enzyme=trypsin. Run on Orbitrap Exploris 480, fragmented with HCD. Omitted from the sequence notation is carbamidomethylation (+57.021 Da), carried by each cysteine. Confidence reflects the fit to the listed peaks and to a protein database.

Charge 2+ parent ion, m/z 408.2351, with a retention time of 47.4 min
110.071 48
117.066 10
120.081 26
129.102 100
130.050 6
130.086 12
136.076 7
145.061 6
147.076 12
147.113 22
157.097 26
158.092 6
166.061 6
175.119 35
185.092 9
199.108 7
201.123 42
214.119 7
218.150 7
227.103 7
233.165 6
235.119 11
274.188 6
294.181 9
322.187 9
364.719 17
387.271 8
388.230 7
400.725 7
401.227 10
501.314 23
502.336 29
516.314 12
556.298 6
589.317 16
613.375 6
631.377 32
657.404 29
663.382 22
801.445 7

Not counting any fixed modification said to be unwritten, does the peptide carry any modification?
Modifications to report: none.

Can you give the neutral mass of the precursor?
814.456 Da, calculated as (m/z − 1.00728) × 2.

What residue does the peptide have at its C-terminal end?
The residue is arginine (R).

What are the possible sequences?
#1 SPETLLR (0.98)

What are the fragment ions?
a2	157.097
y1-NH3	158.092
y1	175.119
b2	185.092
y6 2+	364.719
y4	502.336
y5	631.377

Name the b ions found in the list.
b2.

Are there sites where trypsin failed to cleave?
Count: 0.

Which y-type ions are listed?
y1, y4, y5 and y6.

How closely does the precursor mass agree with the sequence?
The error is +1.0 ppm relative to the theoretical m/z of 408.2347.